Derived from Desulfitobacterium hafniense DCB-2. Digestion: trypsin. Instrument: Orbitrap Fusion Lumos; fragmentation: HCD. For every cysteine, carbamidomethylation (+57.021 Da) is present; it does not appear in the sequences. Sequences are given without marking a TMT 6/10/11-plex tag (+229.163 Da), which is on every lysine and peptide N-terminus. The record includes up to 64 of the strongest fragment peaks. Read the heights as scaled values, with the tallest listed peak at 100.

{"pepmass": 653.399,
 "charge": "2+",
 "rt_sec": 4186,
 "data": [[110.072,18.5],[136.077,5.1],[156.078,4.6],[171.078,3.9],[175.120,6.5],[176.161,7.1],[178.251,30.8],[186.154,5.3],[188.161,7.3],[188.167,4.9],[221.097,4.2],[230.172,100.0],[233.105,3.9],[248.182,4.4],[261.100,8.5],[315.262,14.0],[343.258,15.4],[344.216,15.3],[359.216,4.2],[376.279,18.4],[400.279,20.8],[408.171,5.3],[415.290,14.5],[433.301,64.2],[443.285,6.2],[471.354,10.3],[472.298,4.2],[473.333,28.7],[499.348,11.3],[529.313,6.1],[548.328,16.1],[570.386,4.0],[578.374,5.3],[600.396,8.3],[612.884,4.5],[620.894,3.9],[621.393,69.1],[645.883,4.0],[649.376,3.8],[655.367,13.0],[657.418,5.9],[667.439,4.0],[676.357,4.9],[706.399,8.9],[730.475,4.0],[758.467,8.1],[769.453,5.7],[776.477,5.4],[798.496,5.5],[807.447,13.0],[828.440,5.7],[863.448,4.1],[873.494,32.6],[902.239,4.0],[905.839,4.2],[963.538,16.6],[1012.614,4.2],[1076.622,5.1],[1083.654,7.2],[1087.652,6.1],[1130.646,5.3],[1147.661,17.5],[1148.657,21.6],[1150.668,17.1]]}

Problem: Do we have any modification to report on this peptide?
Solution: Yes, report deamidation on N7.

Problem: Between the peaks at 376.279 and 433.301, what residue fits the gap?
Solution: Subtraction gives 57.022, which matches the residue mass of glycine (G) (57.021).

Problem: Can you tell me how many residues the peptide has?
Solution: The peptide has 9 residues.

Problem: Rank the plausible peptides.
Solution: IGVTGTN[Deamidated]GK (99%)

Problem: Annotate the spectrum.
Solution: 376.279 is y1, 433.301 is y2, 548.328 is y3, 649.376 is y4, 706.399 is y5, 807.447 is y6, 963.538 is y8, 343.258 is b1, 400.279 is b2, 499.348 is b3, 600.396 is b4, 657.418 is b5, 758.467 is b6, 873.494 is b7, 415.290 is y2-H2O, 315.262 is a1, 471.354 is a3, 730.475 is a6, 230.172 is cleaved tag

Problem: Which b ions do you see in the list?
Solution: b1, b2, b3, b4, b5, b6 and b7.

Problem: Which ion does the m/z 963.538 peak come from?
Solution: It is y8 at m/z 963.538: the last 8 residues (GVTGTNGK), charge 1+.